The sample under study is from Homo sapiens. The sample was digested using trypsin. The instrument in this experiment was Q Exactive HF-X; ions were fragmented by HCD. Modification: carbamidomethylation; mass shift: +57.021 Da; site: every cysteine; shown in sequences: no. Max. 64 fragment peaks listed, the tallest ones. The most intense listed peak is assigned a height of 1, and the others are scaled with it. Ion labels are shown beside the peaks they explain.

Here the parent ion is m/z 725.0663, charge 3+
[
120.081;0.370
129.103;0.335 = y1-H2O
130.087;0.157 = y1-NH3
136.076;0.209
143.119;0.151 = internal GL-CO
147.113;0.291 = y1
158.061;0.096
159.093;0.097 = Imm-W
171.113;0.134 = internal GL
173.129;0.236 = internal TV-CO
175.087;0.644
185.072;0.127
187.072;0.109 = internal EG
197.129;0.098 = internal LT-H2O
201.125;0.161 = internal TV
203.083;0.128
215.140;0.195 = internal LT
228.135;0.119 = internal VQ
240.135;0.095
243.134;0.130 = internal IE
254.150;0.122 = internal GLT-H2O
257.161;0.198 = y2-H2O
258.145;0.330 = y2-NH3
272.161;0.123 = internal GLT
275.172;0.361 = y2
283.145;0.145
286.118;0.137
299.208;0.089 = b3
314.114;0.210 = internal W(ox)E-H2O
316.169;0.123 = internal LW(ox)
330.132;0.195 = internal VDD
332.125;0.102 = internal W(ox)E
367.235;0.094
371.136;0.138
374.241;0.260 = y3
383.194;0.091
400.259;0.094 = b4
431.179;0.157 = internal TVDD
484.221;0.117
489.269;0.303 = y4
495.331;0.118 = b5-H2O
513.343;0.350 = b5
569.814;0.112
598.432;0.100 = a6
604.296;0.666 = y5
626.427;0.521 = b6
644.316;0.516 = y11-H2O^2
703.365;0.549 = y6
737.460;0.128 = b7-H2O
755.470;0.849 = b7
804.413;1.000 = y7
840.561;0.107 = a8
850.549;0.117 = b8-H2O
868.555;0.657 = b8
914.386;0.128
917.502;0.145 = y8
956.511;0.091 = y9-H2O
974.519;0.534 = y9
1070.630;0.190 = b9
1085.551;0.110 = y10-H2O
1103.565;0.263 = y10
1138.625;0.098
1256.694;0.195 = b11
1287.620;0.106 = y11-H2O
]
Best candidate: KGLTLIELW(ox)EGLTVDDVQK
Conf.: good
Other contenders: -
Theoretical neutral mass: 2172.1678 Da | Share of listed intensity explained: 82% | Backbone bonds with an ion: 16 of 18 | Species: Homo sapiens | Order not fixed by the main ion series: K1-L3